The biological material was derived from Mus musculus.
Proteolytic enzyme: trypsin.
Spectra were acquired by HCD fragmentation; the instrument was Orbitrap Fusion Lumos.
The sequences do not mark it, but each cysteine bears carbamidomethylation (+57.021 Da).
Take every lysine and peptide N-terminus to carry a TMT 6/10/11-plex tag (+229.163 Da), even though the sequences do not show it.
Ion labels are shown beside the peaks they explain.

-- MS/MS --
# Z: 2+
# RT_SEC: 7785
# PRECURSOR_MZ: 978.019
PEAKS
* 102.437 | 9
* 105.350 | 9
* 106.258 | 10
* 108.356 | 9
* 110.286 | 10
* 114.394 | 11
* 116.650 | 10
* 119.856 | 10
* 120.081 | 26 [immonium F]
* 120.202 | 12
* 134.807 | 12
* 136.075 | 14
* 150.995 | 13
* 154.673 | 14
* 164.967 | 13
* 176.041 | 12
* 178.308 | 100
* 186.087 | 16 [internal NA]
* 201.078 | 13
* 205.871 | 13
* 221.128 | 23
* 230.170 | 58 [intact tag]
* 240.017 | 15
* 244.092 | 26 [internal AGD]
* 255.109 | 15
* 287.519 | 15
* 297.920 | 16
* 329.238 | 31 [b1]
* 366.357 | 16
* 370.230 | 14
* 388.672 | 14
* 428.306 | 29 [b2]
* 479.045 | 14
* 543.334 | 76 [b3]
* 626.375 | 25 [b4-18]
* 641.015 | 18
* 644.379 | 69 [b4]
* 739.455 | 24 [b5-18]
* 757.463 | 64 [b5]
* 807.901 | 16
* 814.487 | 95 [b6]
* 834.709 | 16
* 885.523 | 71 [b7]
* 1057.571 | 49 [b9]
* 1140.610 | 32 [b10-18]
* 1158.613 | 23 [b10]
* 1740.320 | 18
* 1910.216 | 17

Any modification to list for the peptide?
Modifications to report: none.

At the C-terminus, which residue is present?
Residue: phenylalanine (F).

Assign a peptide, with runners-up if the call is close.
VVDTLGAGDTFNASVIF - firm

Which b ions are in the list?
b1, b2, b3, b4, b5, b6, b7, b9 and b10.

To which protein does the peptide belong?
Ketohexokinase (Khk, P97328), residues 250 to 266.

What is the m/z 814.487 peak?
m/z 814.487 represents b6, namely the first 6 residues (VVDTLG), charge 1+.

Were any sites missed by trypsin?
No site was missed.